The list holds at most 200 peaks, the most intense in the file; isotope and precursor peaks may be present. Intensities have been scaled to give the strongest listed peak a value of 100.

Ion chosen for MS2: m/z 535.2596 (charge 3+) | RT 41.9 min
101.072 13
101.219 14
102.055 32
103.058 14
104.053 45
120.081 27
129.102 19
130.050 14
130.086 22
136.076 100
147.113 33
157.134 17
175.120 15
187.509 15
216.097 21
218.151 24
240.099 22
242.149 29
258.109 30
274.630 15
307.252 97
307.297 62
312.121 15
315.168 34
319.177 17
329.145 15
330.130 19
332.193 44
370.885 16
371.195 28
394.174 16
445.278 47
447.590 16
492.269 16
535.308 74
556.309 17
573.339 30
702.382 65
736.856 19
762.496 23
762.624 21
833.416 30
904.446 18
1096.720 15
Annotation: 147.113 is y1; 218.151 is y2; 332.193 is y3; 445.278 is y4; 573.339 is y5; 702.382 is y6; 833.416 is y7; 904.446 is y8; 242.149 is b2; 371.195 is b3; 129.102 is y1-H2O; 130.086 is y1-NH3; 315.168 is y3-NH3; 556.309 is y5-NH3; 312.121 is EAE-H2O internal; 329.145 is QEA internal; 330.130 is EAE internal; 101.072 is immonium Q; 102.055 is immonium E; 104.053 is immonium M
Putative IDs:
1) LQEAEEAMEQLNAK, probability 99%
Formula: C66H110N18O26S
Error: +0.6 ppm
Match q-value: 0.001
Precursor neutral mass: 1602.757 Da

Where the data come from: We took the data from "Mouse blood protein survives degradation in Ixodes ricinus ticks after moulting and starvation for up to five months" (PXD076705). The sample material stems from Ixodes ricinus. The digest was prepared with trypsin. Recorded with HCD fragmentation (instrument: Q Exactive HF).